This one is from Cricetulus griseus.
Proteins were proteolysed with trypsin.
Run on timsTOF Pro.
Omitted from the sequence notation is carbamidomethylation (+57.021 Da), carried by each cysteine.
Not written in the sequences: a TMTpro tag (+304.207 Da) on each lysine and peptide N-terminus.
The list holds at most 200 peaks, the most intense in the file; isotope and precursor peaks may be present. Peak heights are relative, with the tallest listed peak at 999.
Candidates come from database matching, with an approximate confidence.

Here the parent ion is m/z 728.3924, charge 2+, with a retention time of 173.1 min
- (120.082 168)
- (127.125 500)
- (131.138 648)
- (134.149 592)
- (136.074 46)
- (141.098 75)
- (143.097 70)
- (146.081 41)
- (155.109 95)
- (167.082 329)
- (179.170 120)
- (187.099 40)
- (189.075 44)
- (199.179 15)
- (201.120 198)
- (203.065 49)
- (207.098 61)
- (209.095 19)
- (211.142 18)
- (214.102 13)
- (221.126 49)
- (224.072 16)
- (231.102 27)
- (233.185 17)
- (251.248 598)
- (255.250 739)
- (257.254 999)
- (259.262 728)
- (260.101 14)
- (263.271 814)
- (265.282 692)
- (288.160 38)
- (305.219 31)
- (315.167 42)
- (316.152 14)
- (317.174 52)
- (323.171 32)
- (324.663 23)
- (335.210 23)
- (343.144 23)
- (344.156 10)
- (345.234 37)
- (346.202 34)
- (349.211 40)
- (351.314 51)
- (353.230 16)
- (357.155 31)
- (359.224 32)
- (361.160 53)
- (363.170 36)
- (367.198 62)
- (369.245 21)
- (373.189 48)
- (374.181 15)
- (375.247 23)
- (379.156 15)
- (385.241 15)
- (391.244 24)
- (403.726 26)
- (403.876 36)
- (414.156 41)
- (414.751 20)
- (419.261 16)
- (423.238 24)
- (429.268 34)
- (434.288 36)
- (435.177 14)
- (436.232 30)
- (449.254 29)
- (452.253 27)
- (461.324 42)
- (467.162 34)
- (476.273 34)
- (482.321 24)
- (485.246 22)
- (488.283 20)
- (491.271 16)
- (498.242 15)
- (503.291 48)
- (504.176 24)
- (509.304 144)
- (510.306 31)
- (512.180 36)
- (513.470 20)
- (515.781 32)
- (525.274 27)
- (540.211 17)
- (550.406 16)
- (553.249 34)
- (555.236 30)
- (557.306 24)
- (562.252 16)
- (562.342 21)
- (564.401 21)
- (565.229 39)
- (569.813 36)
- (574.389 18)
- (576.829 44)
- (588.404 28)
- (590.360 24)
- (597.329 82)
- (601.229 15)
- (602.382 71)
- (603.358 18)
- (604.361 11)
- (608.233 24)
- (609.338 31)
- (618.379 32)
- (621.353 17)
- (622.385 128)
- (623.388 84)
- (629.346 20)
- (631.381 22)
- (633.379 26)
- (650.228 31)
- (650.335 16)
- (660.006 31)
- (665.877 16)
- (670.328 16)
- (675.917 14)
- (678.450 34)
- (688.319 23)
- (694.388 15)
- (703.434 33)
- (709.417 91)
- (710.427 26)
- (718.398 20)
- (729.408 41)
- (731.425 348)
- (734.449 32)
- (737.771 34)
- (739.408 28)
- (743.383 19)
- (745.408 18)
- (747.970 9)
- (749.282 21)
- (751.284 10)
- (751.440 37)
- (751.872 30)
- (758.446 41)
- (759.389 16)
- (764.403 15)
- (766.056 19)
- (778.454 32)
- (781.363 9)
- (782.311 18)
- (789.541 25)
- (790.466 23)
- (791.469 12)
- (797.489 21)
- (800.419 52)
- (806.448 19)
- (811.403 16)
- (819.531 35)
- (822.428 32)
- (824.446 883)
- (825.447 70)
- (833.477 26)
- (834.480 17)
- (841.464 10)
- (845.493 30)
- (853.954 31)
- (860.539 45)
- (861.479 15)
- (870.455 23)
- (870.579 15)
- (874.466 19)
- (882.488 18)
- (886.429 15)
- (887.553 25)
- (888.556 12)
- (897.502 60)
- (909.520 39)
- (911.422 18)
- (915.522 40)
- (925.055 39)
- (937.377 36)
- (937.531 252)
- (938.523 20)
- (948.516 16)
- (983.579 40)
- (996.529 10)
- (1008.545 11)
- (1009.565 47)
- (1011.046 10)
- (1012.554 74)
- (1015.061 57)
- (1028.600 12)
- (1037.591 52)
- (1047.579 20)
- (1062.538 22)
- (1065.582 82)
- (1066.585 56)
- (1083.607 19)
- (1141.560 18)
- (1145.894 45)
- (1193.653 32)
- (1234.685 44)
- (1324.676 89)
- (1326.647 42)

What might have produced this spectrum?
{"GFLSDLQQML": "almost certain"}

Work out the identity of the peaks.
120.08: immonium F
127.13: tag reporter
131.14: tag reporter
134.15: tag reporter
373.19: y(3)-18
509.30: b(2)
510.31: b(2) M+1
622.39: b(3)
623.39: b(3) M+1
709.42: b(4)
710.43: b(4) M+1
806.45: b(5)-18
824.45: b(5)
825.45: b(5) M+1
937.53: b(6)
1037.59: a(7)
1047.58: b(7)-18
1065.58: b(7)
1066.59: b(7) M+1
1193.65: b(8)
1324.68: b(9)

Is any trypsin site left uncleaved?
None were missed.

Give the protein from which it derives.
NIF3-like protein 1 (Nif3l1, G3HUK8), residues 374 to 383; it is shared, with other genes numbering 1.